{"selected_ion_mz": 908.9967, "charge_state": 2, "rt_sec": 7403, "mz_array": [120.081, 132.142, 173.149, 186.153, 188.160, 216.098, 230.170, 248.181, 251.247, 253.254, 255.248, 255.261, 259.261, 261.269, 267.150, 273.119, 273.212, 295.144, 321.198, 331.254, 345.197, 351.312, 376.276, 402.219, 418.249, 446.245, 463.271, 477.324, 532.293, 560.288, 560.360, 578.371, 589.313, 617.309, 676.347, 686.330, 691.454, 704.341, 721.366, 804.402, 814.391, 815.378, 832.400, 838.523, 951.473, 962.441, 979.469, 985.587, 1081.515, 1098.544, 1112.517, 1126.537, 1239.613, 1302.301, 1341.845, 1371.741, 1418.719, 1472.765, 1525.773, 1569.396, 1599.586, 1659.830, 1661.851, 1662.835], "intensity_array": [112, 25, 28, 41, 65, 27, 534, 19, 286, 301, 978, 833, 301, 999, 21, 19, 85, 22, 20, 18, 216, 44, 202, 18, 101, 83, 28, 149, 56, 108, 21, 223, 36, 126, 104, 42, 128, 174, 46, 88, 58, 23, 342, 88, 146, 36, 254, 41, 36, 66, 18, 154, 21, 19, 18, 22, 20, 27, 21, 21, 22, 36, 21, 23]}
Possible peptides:
  [TMT6plex]-DTNGSQFFLTTK[TMT6plex] (prob. 0.90)
  [TMT6plex]-DTNGSQFFITTK[TMT6plex] (prob. 0.10)
The I/L forms fit the peaks equally well.
Modified residues: a TMT 6/10/11-plex tag on the N-terminus and a TMT 6/10/11-plex tag on K12
Formula: C76[13C]8H131N17[15N]2O25
Monoisotopic mass: 1815.9773 Da
Mass error: +0.9 ppm
Bonds covered: 11 of 11
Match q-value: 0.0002
Residues the ladder does not order: none
Labelled peaks for the leading candidate:
- intact tag, 230.17
- b6+, 832.40
- b7+, 979.47
- y3+, 578.37
- b1+, 345.20
- y1+, 376.28
- b5+, 704.34
- b8+, 1126.54
- y2+, 477.32
- a7+, 951.47
- y4+, 691.45
- b4+, 617.31
- F immonium, 120.08
- b3+, 560.29
- a5+, 676.35
- a2+, 418.25
- y5+, 838.52
- a6+, 804.40
- b2+, 446.25
- a8+, 1098.54
- b6-H2O+, 814.39
- a3+, 532.29
- b5-H2O+, 686.33
- y6+, 985.59
- a4+, 589.31
- b7-NH3+, 962.44
- b6-NH3+, 815.38
- y10+, 1371.74
- y3-H2O+, 560.36
- b9+, 1239.61
- internal TNG, 273.12

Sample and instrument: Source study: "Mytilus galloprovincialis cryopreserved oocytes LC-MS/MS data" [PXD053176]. Organism: Mytilus galloprovincialis. Sample conditions: material: oocytes; multiplexed conditions: seawater control, DMSO 1.5 M, ethylene glycol 1.5 M, each cryoprotectant with flash freezing or monitored slow freezing; fraction: 6. The protease used was trypsin. The data come from LTQ Orbitrap Elite.